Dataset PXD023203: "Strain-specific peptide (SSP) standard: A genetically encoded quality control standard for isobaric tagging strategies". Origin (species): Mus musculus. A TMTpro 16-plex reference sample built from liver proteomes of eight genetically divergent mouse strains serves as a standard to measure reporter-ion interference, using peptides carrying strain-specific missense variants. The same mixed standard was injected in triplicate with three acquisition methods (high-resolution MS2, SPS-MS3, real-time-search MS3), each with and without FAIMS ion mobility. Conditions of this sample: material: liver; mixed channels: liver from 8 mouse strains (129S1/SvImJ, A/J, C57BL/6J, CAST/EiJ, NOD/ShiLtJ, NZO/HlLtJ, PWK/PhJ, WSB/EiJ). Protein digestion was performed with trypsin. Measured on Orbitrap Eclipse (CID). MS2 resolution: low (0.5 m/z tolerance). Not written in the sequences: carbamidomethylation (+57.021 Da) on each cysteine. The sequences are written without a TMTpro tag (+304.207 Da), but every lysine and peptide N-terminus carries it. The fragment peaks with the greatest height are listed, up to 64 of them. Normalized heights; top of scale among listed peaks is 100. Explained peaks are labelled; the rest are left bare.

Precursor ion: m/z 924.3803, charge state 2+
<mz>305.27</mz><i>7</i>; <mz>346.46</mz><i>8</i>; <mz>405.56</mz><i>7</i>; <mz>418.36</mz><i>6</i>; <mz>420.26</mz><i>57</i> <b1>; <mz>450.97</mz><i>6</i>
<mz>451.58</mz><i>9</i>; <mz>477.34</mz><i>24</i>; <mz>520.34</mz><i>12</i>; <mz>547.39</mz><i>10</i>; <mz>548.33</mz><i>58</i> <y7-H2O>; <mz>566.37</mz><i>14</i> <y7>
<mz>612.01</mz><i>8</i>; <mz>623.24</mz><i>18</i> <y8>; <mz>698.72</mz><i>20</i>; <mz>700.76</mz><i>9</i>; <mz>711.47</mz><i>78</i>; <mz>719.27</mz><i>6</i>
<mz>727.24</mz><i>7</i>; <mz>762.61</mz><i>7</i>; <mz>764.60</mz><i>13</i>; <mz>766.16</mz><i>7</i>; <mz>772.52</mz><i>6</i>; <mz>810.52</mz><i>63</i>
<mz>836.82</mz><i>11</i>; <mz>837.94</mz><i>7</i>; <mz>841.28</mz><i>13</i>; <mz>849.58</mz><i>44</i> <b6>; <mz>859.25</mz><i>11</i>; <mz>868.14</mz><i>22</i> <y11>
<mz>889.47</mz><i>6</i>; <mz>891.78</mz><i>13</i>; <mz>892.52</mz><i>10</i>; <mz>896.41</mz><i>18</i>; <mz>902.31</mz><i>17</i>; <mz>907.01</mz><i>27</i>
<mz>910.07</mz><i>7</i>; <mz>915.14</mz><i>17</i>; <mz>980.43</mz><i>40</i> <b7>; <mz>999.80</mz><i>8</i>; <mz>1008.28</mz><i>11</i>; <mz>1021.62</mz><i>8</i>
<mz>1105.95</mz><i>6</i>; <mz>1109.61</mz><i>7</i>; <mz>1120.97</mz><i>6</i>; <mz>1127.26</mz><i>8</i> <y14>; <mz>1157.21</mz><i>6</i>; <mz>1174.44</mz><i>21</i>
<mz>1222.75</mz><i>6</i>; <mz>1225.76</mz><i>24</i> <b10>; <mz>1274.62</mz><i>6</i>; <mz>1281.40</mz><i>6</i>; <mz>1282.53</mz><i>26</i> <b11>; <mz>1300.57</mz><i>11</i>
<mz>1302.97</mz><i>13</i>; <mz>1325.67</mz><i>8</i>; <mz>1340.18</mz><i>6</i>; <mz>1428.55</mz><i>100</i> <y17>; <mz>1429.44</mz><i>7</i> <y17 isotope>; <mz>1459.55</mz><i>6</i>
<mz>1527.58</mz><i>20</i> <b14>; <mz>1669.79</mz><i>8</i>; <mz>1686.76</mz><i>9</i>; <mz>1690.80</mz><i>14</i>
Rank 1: DP[Oxidation]GMGAMGGMGGGMGGGM [tentative, 45%] or DPGM[Oxidation]GAMGGMGGGMGGGM [speculative, 35%] or DPGMGAM[Oxidation]GGMGGGMGGGM [speculative, 5%]
Protein match: 60 kDa heat shock protein, mitochondrial (Hspd1, P63038)
Organism: Mus musculus
Measured neutral mass: 1846.746 Da